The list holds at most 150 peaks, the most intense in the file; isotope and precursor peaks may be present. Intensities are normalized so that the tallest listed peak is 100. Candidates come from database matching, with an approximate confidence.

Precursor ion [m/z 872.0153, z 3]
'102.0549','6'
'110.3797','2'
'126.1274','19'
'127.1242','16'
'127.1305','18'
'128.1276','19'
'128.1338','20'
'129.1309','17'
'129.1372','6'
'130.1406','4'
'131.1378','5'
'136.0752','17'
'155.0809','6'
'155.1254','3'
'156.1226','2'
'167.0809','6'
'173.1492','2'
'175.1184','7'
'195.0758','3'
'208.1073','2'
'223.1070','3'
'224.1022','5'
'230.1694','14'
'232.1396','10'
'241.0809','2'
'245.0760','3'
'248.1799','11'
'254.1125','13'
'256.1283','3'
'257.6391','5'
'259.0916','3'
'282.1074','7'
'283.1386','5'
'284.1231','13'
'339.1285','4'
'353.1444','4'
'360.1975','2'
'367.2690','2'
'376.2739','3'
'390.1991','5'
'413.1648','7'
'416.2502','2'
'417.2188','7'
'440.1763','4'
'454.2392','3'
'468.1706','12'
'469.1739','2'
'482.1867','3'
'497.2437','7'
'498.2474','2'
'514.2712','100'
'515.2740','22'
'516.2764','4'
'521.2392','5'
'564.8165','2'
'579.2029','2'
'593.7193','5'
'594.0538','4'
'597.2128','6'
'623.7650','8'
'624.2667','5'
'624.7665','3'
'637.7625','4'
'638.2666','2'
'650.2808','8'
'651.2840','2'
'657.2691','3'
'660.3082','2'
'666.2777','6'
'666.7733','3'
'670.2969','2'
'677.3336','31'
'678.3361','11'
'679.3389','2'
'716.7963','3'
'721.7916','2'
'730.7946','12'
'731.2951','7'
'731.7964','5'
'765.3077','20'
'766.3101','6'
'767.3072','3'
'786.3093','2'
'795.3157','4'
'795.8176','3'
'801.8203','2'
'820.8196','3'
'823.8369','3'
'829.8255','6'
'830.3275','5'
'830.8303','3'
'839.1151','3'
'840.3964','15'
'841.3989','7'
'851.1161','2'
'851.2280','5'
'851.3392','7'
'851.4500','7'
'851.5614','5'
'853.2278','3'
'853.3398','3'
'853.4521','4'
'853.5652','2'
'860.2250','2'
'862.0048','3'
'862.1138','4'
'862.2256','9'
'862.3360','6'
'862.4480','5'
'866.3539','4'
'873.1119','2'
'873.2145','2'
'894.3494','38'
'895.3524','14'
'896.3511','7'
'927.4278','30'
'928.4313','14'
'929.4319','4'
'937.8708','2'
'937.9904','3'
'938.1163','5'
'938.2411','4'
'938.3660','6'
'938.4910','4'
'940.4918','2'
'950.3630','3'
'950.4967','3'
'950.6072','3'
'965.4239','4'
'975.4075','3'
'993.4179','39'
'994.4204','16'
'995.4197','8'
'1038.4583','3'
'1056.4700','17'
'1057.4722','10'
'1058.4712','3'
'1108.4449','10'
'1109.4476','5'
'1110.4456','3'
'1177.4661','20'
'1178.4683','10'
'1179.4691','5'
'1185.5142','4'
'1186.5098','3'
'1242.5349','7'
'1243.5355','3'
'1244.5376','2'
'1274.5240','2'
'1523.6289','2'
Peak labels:
175.1184  y1 +R
232.1396  y2 +G
360.1975  y3 +Q
417.2188  y4 +G
514.2712  y5 +P
257.6391  y5^2
677.3336  y6 +Y
840.3964  y7 +Y
927.4278  y8 +S
1056.4700  y9 +E
1185.5142  y10 +E
1242.5349  y11 +G
670.2969  y12^2 +P
390.1991  b1 +[+229.1629]-C[+57.0215]
521.2392  b2 +M
650.2808  b3 +E
765.3077  b4 +D
894.3494  b5 +E
993.4179  b6 +V
1108.4449  b7 +D
497.2437  y5-NH3
660.3082  y6-NH3
1038.4583  y9-H2O
1523.6289  y14-H3PO4
975.4075  b6-H2O
1177.4661  b8-H3PO4
1274.5240  b9-H3PO4
866.3539  a5
965.4239  a6
155.0809  internal PG
241.0809  internal EE-H2O
245.0760  internal ED
259.0916  internal EE
283.1386  internal PGQ
284.1231  internal PGE
413.1648  internal PGEE
102.0549  imm(E)
136.0752  imm(Y)
230.1694  intact tag
126.1274  reporter ion
127.1242  reporter ion
127.1305  reporter ion
128.1276  reporter ion
128.1338  reporter ion
129.1309  reporter ion
129.1372  reporter ion
130.1406  reporter ion
131.1378  reporter ion
498.2474  y5-NH3 13C
515.2740  y5 13C
516.2764  y5 13C2
651.2840  b3 13C
678.3361  y6 13C
679.3389  y6 13C2
766.3101  b4 13C
767.3072  b4 13C2
841.3989  y7 13C
895.3524  b5 13C
896.3511  b5 13C2
928.4313  y8 13C
929.4319  y8 13C2
994.4204  b6 13C
995.4197  b6 13C2
1057.4722  y9 13C
1058.4712  y9 13C2
1109.4476  b7 13C
1110.4456  b7 13C2
1178.4683  b8-H3PO4 13C
1179.4691  b8-H3PO4 13C2
1186.5098  y10 13C
1243.5355  y11 13C
1244.5376  y11 13C2
Likeliest peptide: [+229.1629]-C[+57.0215]MEDEVDS[+79.9663]PGEESYYPGQGR
Match confidence: firm
PTMs: a TMT 6/10/11-plex tag on the N-terminus, carbamidomethylation on C1 and phosphorylation on S8
Mass error: +0.0 ppm
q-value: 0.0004
Protein: Nuclear factor 1 (nfia, A0A8M3AM79)
Organism: Danio rerio
Observed mass: 2613.024 Da

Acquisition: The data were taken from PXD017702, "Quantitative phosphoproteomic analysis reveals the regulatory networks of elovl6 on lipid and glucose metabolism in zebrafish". The biological source of the sample is Danio rerio. Sample details: material: liver; extract: IMAC phosphopeptide enrichment; tmt mix: wild type and elovl6 knockout livers. Peptides were produced with trypsin as the protease. MS instrument: Q Exactive Plus | fragmentation: HCD.